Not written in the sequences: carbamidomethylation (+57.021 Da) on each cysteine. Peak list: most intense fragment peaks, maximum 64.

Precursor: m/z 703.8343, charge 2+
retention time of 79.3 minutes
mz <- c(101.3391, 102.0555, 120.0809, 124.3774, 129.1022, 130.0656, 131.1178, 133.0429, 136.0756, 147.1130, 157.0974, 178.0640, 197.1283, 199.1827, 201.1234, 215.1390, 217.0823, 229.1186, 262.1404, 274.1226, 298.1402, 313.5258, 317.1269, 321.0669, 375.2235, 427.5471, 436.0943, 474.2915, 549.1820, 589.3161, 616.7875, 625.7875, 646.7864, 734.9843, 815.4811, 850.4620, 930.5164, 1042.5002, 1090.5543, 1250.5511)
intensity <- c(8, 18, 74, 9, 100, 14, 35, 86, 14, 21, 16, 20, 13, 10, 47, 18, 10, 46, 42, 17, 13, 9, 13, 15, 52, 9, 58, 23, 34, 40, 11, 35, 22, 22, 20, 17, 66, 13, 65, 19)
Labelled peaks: 147.11 y1 +K, 262.14 y2 +D, 375.22 y3 +L, 474.29 y4 +V, 589.32 y5 +D, 815.48 y7 +IL, 930.52 y8 +D, 1090.55 y9 +C, 1250.55 y10 +C, 625.79 y10 2+, 157.10 b1 +[+43.0058]-I, 317.13 b2 +C, 616.79 y10-H2O 2+, 129.10 a1, 201.12 int. DI-CO, 229.12 int. DI, 321.07 int. CC, 436.09 int. CCD, 549.18 int. CCDI, 133.04 Imm-C(cam)
First choice: [+43.0058]-ICCDILDVLDK
Match probability: 99%
Lower-ranked matches: none close
PTMs: carbamylation on the N-terminus
Elemental formula: C58H99N15O21S2
Monoisotopic mass: 1405.6581 Da
Mass error: -2.9 ppm
Bonds covered: 9 of 10
Protein match: 14-3-3 protein epsilon (YWHAE, P62258)
Measured neutral mass: 1405.654 Da

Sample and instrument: Material from Homo sapiens was analysed. Steady-state SILAC comparison of autophagy-deficient (Atg5 knockout) and wild-type primary human fibroblasts. Heavy-labeled wild-type cells with vector were mixed 1:1 with unlabeled Atg5-/- cells from quiescent cultures, then fractionated and analyzed by LC-MS/MS. Lysis, acetone precipitation, two-step trypsin digestion, high-pH fractionation into 8 fractions, nano-LC (3 h gradient, C18) on an Orbitrap mass spectrometer, MaxQuant SILAC quantification. The sample: run type: fraction series; material: primary fibroblasts, quiescent; genotype: mixed 1:1: Atg5 knockout and wild type with vector; method: SILAC 13C6 Arg/Lys heavy (wild type) vs light (Atg5-/-), high-pH fractionation, Q Exactive; silac mix: heavy wild type plus vector, light Atg5-/-; fraction: fraction 3. Fragmentation type: HCD.